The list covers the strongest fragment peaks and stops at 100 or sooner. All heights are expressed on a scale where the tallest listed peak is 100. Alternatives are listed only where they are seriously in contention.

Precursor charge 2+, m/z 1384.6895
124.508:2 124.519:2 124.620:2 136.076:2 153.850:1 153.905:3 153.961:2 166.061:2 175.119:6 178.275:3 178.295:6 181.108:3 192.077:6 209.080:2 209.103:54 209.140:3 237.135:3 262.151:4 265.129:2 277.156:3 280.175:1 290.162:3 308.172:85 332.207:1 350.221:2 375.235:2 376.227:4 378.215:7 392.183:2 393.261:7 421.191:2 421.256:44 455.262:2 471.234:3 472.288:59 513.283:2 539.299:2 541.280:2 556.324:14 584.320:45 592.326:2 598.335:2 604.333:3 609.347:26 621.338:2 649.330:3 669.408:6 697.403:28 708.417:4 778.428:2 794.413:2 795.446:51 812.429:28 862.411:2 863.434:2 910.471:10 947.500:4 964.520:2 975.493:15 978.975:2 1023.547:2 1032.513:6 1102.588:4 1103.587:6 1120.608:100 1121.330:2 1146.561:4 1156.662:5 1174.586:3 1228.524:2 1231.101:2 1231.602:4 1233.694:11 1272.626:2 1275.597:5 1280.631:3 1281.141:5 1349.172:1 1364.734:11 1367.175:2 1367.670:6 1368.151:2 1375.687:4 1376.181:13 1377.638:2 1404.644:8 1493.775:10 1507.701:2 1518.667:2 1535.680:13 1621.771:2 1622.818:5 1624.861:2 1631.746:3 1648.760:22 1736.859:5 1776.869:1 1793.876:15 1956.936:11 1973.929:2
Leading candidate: AHVLYIDYGNEEMIPIDSVHPLSR (high, 99%)
PTMs: none | From protein: Tudor domain-containing protein 1 (Tdrd1, Q99MV1) | Protein positions: 339-362 | Precursor neutral mass: 2767.364 Da | Order not fixed by the main ion series: none
Peak identities: 136.076 Y immonium, 175.119 y1, 181.108 a2, 209.103 b2, 209.140 internal-HV-CO, 237.135 internal-HV, 262.151 y2, 277.156 internal-LY, 280.175 a3, 290.162 b3-H2O, 308.172 b3, 350.221 internal-HVL, 375.235 y3, 392.183 internal-YID, 393.261 a4, 421.256 b4, 455.262 y4-NH3, 472.288 y4, 513.283 internal-HVLY, 556.324 a5, 584.320 b5, 592.326 y5-NH3, 609.347 y5, 649.330 internal-PIDSVH, 669.408 a6, 697.403 b6, 708.417 y6, 778.428 y7-NH3, 794.413 b7-H2O, 795.446 y7, 812.429 b7, 910.471 y8, 947.500 a8, 975.493 b8, 978.975 y17++, 1023.547 y9, 1032.513 b9, 1102.588 y10-H2O, 1103.587 y10-NH3, 1120.608 y10, 1146.561 b10, 1231.101 y21++, 1231.602 y21++ iso1, 1233.694 y11, 1275.597 b11, 1280.631 y22++, 1281.141 y22++ iso1, 1349.172 y23++, 1364.734 y12, 1375.687 parent-H2O++, 1376.181 parent-NH3++, 1404.644 b12, 1493.775 y13, 1518.667 b13-NH3, 1535.680 b13, 1622.818 y14, 1631.746 b14-NH3, 1648.760 b14, 1736.859 y15, 1776.869 y16-NH3, 1793.876 y16, 1956.936 y17, 1973.929 b17

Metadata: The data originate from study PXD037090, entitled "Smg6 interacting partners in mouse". Sample source (organism): Mus musculus. Experimental condition: material: chromatoid body from testis; genotype: control (Smg6 floxed, Ngn3-Cre negative); extract: DDX4 immunoprecipitation (chromatoid body isolation). Digestion protease: trypsin. MS/MS on LTQ Orbitrap Elite, fragmentation by HCD.